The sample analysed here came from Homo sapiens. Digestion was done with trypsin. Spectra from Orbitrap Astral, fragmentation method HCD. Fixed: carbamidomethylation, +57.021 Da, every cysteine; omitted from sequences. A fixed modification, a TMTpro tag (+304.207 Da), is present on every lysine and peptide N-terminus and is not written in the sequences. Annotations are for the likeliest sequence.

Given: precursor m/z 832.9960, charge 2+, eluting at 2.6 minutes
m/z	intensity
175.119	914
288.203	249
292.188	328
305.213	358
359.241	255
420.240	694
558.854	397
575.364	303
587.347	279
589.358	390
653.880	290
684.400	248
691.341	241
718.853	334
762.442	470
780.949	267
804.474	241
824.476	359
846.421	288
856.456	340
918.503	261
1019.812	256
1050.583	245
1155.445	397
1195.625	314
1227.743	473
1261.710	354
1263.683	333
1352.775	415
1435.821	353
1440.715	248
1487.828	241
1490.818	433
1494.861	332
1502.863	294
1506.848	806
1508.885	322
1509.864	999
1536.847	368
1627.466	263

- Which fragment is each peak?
  175.119 = y1, 288.203 = y2, 305.213 = tag ion, 359.241 = y3, 420.240 = b1, 558.854 = y7(2+), 587.347 = y5, 589.358 = b5(2+), 653.880 = b6(2+), 684.400 = y6, 824.476 = precursor-NH3(2+), 1227.743 = y8-H2O

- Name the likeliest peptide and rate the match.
  DEKPVEAIR
Match confidence: secure, 99%